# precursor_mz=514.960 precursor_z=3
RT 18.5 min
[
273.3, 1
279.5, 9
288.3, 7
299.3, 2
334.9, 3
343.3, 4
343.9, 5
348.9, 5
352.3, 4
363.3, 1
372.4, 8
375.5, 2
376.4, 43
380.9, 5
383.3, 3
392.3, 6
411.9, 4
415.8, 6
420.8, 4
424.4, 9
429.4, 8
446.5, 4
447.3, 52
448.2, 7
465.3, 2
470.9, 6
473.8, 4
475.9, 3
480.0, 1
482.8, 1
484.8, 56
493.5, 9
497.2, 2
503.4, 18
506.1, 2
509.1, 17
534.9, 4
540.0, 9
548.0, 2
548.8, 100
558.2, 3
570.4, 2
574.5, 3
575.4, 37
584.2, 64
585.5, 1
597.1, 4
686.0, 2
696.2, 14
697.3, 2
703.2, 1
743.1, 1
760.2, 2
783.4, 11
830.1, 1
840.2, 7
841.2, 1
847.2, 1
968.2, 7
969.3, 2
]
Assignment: [+229.1629]-HTEVSGQQAK[+229.1629]
Assignment confidence: 99%
PTMs: a TMT 6/10/11-plex tag on the N-terminus and a TMT 6/10/11-plex tag on K10
Share of listed intensity explained: 73%
Backbone bonds with an ion: 7 of 9
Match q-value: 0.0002
Protein: Tripartite motif-containing protein 46 (Trim46, Q7TNM2)
Observed mass: 1541.858 Da
Residues the ladder does not order: H1-E3
What each peak is: 352.3 = y4 2+ | 376.4 = y1 | 380.9 = y5 2+ | 392.3 = b5 2+ | 420.8 = b6 2+ | 424.4 = y6 2+ | 429.4 = y2-H2O | 447.3 = y2 | 448.2 = y2 isotope | 473.8 = y7 2+ | 484.8 = b7 2+ | 509.1 = parent-H2O 3+ | 548.8 = b8 2+ | 575.4 = y3 | 584.2 = b9 2+ | 696.2 = b4 | 697.3 = b4 isotope | 783.4 = b5

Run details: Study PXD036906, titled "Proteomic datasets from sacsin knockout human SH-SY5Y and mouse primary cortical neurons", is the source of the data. Species: Mus musculus. Digestion enzyme: trypsin. Fragmentation mode: CID. Fragment tolerance: 0.5 m/z.